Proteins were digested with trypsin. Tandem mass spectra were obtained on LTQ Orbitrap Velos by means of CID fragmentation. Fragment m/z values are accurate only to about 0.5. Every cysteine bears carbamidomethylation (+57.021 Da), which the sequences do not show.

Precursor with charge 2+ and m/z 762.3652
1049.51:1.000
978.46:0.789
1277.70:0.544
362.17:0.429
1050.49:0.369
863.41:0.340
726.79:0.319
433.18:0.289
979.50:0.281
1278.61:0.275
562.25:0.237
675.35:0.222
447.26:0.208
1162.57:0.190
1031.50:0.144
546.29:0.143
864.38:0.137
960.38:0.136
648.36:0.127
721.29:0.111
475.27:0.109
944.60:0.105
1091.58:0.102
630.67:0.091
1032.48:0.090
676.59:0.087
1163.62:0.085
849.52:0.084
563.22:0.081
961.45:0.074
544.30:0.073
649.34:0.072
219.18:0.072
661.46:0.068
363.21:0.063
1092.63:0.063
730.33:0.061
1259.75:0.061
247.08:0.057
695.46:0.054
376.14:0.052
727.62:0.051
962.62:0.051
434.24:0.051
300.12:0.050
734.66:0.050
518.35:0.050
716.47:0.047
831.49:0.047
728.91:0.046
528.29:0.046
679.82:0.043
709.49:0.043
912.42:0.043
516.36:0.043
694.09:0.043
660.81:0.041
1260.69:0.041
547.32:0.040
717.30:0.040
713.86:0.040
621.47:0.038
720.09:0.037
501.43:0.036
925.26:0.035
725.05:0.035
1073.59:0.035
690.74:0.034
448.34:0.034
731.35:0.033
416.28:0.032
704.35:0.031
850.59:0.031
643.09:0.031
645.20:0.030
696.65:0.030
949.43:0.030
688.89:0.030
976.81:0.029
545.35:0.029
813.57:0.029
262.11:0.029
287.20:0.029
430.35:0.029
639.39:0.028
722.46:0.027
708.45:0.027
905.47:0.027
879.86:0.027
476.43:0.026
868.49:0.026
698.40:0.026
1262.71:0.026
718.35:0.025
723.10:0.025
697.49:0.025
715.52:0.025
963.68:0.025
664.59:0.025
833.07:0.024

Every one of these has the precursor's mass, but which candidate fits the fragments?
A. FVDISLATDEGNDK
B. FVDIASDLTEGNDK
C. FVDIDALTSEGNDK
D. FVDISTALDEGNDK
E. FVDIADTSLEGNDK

The answer is E.

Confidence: 99%
Interpreted peaks: a2 at 219.18, b2 at 247.08, y2 at 262.11, b3 at 362.17, b3 isotope at 363.21, y3 at 376.14, y4 at 433.18, y4 isotope at 434.24, a4 at 447.26, b4 at 475.27, b4 isotope at 476.43, a5 at 518.35, b5-H2O at 528.29, y5-H2O at 544.30, y5-H2O isotope at 545.35, b5 at 546.29, b5 isotope at 547.32, y5 at 562.25, y5 isotope at 563.22, b6 at 661.46, y6 at 675.35, b8-H2O at 831.49, b8 at 849.52, b8 isotope at 850.59, y8 at 863.41, y8 isotope at 864.38, b9-H2O at 944.60, y9-H2O at 960.38, y9 at 978.46, y9 isotope at 979.50, y10-H2O at 1031.50, y10 at 1049.51, y10 isotope at 1050.49, b10-H2O at 1073.59, b10 at 1091.58, b10 isotope at 1092.63, y11 at 1162.57, y11 isotope at 1163.62, b12 at 1262.71, y12 at 1277.70, y12 isotope at 1278.61